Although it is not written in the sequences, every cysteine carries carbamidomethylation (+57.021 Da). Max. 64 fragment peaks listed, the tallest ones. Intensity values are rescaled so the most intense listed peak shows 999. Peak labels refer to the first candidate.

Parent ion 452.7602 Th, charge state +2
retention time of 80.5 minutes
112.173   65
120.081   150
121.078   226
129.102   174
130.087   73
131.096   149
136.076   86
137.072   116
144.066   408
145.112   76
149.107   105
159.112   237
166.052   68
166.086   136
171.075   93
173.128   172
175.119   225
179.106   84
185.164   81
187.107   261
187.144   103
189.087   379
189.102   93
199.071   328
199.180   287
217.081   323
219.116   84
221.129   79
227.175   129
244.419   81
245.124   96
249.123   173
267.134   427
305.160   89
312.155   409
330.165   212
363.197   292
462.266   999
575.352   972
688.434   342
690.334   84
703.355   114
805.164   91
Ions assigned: y1 175.119; a2 189.087; b2-H2O 199.071; internal-LI-CO 199.180; b2 217.081; internal-LI 227.175; y2-NH3 245.124; b3-H2O 312.155; b3 330.165; y3 363.197; y4 462.266; y5 575.352; y6 688.434
Putative IDs:
  DTLIVTSR (prob. 99%)
PTMs: none
Chemical formula: C38H69N11O14
Calculated monoisotopic mass: 903.5025 Da
Precursor mass error: +3.6 ppm
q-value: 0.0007
Observed mass: 903.506 Da

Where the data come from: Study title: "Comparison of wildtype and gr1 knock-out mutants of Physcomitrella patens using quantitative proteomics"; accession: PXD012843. Species sampled: Physcomitrium patens. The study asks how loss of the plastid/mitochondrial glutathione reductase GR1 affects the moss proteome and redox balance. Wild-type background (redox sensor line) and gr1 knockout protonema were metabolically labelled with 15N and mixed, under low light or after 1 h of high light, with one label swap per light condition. The sample: material: protonema; treatment: low light; mixed genotypes: wild type background (plastid roGFP2 sensor line) and gr1 knockout. The proteins underwent trypsin digestion. Peptides were fragmented with HCD and the spectra were recorded on Q Exactive.